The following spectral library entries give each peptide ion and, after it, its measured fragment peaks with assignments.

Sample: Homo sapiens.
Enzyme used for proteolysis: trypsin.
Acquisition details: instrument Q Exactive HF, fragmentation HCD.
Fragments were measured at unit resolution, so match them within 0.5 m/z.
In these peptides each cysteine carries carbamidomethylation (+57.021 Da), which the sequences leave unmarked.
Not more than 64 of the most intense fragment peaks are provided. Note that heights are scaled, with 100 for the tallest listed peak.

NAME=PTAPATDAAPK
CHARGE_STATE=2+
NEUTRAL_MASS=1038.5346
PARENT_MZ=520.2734
peak_mz	height	label
129.16	8.15	y1-H2O
130.15	3.33
136.07	4.73
141.23	8.84
145.12	3.45
147.17	10.88	y1
155.17	4.92
169.16	14.71
171.14	45.24	a2
173.21	2.88
181.16	100.00	b2-H2O
187.15	3.15
199.20	36.30	b2
224.21	3.18
226.18	17.32	y2-H2O
240.25	4.18
242.24	3.06
244.17	64.40	y2
252.19	50.88	b3-H2O
258.13	3.39
270.12	29.42	b3
288.16	7.64
315.26	14.40	y3
323.17	4.30
331.27	3.42
339.19	5.51	a4
341.18	8.64
359.18	8.03
367.20	14.38	b4
376.84	4.98
385.41	68.65
386.25	25.29	y4
410.18	3.95
412.19	6.32
420.21	5.44	b5-H2O
428.22	6.29
430.24	5.33
438.21	14.07	b5
456.23	30.76
482.19	4.74
499.26	19.04
501.28	7.45	y5
509.25	19.29
527.21	43.75
553.28	3.20
570.29	5.88
580.24	4.81
598.30	12.35
602.33	18.24	y6
610.27	6.68
624.32	2.99
628.24	3.29
654.27	4.97	b7
673.34	18.57	y7
681.34	6.20
699.40	4.02
752.40	4.97	y8-H2O
769.83	3.65
770.44	83.89	y8
771.43	6.91	y8 isotope
841.46	39.06	y9
842.44	3.59	y9 isotope
942.51	28.69	y10
952.46	2.93
Match probability: 0.99

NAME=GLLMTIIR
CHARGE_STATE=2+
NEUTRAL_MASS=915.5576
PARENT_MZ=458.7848
peak_mz	height	label
129.13	4.98
130.09	3.31
136.02	9.19
143.05	69.24	a2
156.10	3.51
158.10	3.96	y1-NH3
159.11	11.66
169.09	20.12
171.11	28.00	b2
175.13	29.83	y1
183.16	4.01
185.09	3.23
187.18	8.29
197.04	3.07
199.18	10.85
204.22	4.56
211.19	3.20
215.19	10.23
217.17	18.25
225.17	3.41
227.17	7.03
228.09	4.25
233.13	4.80
234.17	3.76
237.18	3.51
239.15	9.80
244.14	3.44
245.14	7.37
251.22	4.96
255.16	3.81
270.37	3.08
271.19	19.52	y2-NH3
272.18	7.68
284.22	17.10	b3
285.17	3.81
288.19	10.91	y2
305.19	3.91
310.23	3.40
313.29	3.40
328.23	11.59
341.13	3.89
345.14	4.48
346.14	11.19
362.24	3.38
369.27	3.82
384.15	5.71
398.28	5.12
401.31	15.54	y3
431.23	4.14
440.18	3.19
441.17	9.06
502.34	79.79	y4
503.23	9.88	y4 isotope
516.22	5.10	b5
534.27	3.57
589.33	3.31
615.33	14.82	y5-H2O
616.38	5.94
633.32	100.00	y5
634.35	13.38	y5 isotope
728.40	4.83	y6-H2O
729.38	3.23
746.45	72.75	y6
747.41	8.89	y6 isotope
Match probability: 0.99